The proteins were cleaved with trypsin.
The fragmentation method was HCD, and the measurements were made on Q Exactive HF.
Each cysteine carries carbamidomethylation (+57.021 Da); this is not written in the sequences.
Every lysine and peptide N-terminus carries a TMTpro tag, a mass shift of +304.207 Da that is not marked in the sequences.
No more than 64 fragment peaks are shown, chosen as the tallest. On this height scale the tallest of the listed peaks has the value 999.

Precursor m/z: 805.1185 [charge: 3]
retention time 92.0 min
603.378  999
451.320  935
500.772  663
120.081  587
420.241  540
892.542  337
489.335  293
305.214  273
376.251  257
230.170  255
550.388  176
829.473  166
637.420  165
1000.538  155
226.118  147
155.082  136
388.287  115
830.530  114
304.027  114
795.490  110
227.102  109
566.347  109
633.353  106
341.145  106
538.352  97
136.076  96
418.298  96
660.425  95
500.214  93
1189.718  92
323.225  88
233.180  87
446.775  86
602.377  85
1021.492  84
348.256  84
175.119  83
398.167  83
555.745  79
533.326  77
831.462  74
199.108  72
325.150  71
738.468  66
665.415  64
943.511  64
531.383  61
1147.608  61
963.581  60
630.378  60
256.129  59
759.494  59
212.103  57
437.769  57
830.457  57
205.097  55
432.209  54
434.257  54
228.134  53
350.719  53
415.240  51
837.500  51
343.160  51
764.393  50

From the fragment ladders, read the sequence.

The neutral mass of the precursor (m/z 805.1185, 3+) is 2412.334 Da.

y ladder, read from the C-terminal end, beginning with water plus a proton (19.018):
y1 451.320: +432.302 = K(+304.21)
y2 550.388: +99.068 = V
y3 637.420: +87.032 = S
y4 738.468: +101.048 = T
y5 795.490: +57.022 = G
y6 892.542: +97.052 = P
y7 963.581: +71.039 = A
Last y ion to MH+: 1449.76 = a stretch of undetermined residues

From the N-terminus, the b series, with one proton (1.007) as its origin:
b1 376.251: +375.244 = A with the terminal +304.21
b2 489.335: +113.084 = L/I
b3 603.378: +114.043 = N
b5 829.473: +226.095 = perhaps E + P (order unknown)
b6 943.511: +114.038 = N
b7 1000.538: +57.027 = G
b8 1147.608: +147.070 = F

Across the two ladders, b 1147.608 to the complement of y 963.581: 303.16 = perhaps F + R (order unknown)

Combined: ALN[gap 226.095]NGF[gap 303.16]APGTSVK. These steps give only the mass of each gap. L = Leu or Ile.

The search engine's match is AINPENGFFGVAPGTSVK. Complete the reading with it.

PE accounts for the 226.095 gap (calc. 226.095).
FGV accounts for the 303.16 gap (calc. 303.158).
Calculated mass 2412.330 Da; observed 2412.334 Da.

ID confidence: firm
Fragment ions: [(603.378, "b(3)"), (451.320, "y(1)"), (120.081, "imm F"), (892.542, "y(6)"), (489.335, "b(2)"), (305.214, "tag ion"), (376.251, "b(1)"), (550.388, "y(2)"), (829.473, "b(5)"), (637.420, "y(3)"), (1000.538, "b(7)"), (226.118, "internal APG"), (155.082, "internal PG"), (795.490, "y(5)"), (227.102, "internal PE"), (341.145, "internal NPE"), (446.775, "y(6)++"), (348.256, "a(1)"), (398.167, "internal PENG"), (199.108, "internal PE-CO"), (738.468, "y(4)"), (943.511, "b(6)"), (1147.608, "b(8)"), (963.581, "y(7)"), (256.129, "internal PGT"), (212.103, "internal NP"), (437.769, "y(6)-H2O++"), (205.097, "internal GF"), (228.134, "internal IN"), (343.160, "internal PGTS")]